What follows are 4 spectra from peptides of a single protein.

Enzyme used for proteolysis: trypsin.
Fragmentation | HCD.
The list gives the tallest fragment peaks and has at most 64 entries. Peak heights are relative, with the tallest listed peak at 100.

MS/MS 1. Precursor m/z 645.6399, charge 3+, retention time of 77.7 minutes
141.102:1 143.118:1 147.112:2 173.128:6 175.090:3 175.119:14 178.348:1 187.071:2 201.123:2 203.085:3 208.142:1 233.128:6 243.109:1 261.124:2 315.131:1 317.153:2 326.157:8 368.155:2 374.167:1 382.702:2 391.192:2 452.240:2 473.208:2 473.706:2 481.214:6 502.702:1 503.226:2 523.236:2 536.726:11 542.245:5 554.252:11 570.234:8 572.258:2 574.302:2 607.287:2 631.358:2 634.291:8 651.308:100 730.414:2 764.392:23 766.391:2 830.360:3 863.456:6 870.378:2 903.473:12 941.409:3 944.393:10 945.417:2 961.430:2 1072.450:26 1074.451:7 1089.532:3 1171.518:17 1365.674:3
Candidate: MAETHPYNQVIPYTDR (confidence 0.99)
Assignments: 175.090 [a2], 175.119 [y1], 203.085 [b2], 233.128 [internal PY-CO], 243.109 [internal NQ], 261.124 [internal PY], 317.153 [y5-H2O++], 326.157 [y5++], 368.155 [internal ETH], 374.167 [y3-NH3], 382.702 [y6++], 391.192 [y3], 503.226 [internal PYNQ], 536.726 [b9++], 554.252 [y4], 570.234 [b5], 651.308 [y5], 764.392 [y6], 863.456 [y7], 944.393 [b8], 1072.450 [b9], 1171.518 [b10], 1365.674 [y11]

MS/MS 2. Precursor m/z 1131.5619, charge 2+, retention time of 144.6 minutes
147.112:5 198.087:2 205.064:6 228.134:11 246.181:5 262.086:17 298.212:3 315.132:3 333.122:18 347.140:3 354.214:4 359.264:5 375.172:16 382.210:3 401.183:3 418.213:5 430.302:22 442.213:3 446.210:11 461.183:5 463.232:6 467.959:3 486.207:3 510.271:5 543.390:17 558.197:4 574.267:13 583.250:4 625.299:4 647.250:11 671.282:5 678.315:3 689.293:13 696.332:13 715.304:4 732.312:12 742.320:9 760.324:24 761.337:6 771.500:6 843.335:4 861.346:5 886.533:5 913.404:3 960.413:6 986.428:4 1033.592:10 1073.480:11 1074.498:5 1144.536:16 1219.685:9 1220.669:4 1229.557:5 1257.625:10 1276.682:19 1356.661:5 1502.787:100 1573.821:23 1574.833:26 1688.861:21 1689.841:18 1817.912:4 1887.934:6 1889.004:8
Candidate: IGGM(+15.99)AQDAPEGWFDEVLALVK (confidence 0.99)
Assignments: 147.112 [y1], 205.064 [internal GM(+15.99)], 228.134 [b3], 246.181 [y2], 262.086 [internal GGM(+15.99)], 298.212 [internal LAL], 315.132 [internal AQD], 333.122 [internal GGM(+15.99)A], 347.140 [internal M(+15.99)AQ], 359.264 [y3], 375.172 [b4], 382.210 [b5-CH4SO], 418.213 [a5], 430.302 [y4], 446.210 [b5], 510.271 [b6-CH4SO], 543.390 [y5], 574.267 [b6], 671.282 [b7-H2O], 689.293 [b7], 696.332 [b8-CH4SO], 742.320 [b8-H2O], 760.324 [b8], 771.500 [y7], 886.533 [y8], 986.428 [b10], 1033.592 [y9], 1219.685 [y10], 1276.682 [y11], 1502.787 [y13], 1573.821 [y14], 1574.833 [y14 iso1], 1688.861 [y15], 1887.934 [y17]

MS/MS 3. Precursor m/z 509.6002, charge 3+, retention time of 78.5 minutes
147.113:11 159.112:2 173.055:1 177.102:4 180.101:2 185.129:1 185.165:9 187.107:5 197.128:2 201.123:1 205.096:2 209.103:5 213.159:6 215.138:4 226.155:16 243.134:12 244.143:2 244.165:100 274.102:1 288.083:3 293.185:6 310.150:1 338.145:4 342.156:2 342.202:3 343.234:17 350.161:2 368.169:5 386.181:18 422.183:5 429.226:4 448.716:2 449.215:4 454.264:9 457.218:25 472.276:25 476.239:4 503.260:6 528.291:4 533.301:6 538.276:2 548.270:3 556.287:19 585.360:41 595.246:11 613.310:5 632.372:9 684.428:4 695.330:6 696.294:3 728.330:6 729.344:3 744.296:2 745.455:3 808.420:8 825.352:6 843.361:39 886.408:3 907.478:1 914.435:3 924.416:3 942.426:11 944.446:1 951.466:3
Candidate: FTHAVGDDVIEVPK (confidence 0.99)
Assignments: 147.113 [y1], 173.055 [internal GD], 185.165 [internal VI-CO], 197.128 [internal VP], 209.103 [internal HA], 213.159 [internal VI], 215.138 [internal IE-CO], 226.155 [y2-H2O], 243.134 [internal IE], 244.165 [y2], 288.083 [internal GDD], 293.185 [y5++], 310.150 [internal THA], 342.202 [internal VIE], 343.234 [y3], 368.169 [b3-H2O], 386.181 [b3], 422.183 [b8++], 429.226 [a4], 454.264 [y4-H2O], 457.218 [b4], 472.276 [y4], 528.291 [a5], 538.276 [b5-H2O], 556.287 [b5], 585.360 [y5], 613.310 [b6], 684.428 [y6], 728.330 [b7], 825.352 [b8-H2O], 843.361 [b8], 914.435 [a9], 924.416 [b9-H2O], 942.426 [b9]

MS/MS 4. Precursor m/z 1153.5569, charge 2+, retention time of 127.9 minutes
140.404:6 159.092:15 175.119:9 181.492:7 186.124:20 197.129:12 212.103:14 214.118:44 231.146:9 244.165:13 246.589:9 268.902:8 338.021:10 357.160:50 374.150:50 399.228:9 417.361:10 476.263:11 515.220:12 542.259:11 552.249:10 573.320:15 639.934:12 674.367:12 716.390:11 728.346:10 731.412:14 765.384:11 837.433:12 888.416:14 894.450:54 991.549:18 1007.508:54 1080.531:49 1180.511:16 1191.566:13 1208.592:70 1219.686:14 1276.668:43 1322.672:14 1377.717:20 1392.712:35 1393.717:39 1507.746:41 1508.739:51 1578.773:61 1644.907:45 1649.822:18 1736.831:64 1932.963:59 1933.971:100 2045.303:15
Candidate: NVC(+57.02)PVSAADAIQWGYTGPMLR (confidence 0.99)
Assignments: 159.092 [Imm-W], 175.119 [y1], 186.124 [a2], 197.129 [internal PV], 214.118 [b2], 357.160 [internal VC(+57.02)P], 374.150 [b3], 573.320 [y5], 674.367 [y6], 728.346 [b7], 837.433 [y7], 894.450 [y8], 1080.531 [y9], 1191.566 [y10-NH3], 1208.592 [y10], 1392.712 [y12], 1393.717 [y12 iso1], 1507.746 [y13], 1508.739 [y13 iso1], 1578.773 [y14], 1649.822 [y15], 1736.831 [y16], 1932.963 [y18], 1933.971 [y18 iso1]

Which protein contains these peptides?
NADH-quinone oxidoreductase subunit C/D (nuoC, Q6MIR5, Bdellovibrio bacteriovorus).

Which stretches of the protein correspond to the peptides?
FTHAVGDDVIEVPK (22-35), MAETHPYNQVIPYTDR (220-235), IGGMAQDAPEGWFDEVLALVK (326-346), NVCPVSAADAIQWGYTGPMLR (371-391).

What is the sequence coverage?
Of the 560 residues in the protein, the peptides cover 72, or 13%.